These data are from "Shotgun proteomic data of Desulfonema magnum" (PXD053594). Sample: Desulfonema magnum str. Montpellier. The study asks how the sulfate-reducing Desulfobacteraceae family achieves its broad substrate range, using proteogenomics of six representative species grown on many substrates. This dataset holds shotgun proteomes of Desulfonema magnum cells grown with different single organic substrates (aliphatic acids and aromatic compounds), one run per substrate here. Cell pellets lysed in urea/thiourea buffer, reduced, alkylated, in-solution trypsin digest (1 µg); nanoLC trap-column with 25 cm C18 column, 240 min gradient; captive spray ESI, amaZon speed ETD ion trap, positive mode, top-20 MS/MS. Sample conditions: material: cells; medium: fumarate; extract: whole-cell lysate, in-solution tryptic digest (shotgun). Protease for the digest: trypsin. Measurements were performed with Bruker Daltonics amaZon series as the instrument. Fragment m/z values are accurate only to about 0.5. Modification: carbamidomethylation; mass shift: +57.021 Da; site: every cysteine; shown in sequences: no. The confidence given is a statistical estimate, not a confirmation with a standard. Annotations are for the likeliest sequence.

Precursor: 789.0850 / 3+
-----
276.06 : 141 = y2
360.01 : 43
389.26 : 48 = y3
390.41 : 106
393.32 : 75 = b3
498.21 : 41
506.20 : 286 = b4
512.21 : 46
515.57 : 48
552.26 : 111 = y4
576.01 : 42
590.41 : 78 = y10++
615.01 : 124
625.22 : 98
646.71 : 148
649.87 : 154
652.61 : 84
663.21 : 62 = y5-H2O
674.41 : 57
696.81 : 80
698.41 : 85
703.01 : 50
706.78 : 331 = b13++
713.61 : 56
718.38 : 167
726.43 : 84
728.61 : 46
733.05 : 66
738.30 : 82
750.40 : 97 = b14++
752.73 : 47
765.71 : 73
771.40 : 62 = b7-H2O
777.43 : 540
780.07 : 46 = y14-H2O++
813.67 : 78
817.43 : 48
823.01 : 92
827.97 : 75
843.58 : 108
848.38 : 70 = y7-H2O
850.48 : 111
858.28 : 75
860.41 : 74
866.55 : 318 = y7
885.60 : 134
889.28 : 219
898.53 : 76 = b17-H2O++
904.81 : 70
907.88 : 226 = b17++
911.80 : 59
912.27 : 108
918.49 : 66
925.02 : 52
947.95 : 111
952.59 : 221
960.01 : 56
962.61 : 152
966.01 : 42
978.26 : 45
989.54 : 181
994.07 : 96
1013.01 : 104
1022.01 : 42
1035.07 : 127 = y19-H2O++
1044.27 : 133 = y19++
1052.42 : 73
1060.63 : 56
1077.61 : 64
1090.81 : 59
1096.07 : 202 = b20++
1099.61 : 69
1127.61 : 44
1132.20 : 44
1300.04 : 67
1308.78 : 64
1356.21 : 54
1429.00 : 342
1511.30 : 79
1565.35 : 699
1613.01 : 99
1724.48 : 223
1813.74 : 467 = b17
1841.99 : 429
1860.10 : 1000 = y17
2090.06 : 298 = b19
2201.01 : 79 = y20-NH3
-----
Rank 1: FMNLPGENLIGILSANEYLTR (90%)
Mods: none
Precursor error: +7.8 ppm
Taxon: Desulfonema magnum
Order not shown by the fragments: F1-M2, P5-G11, A15-E17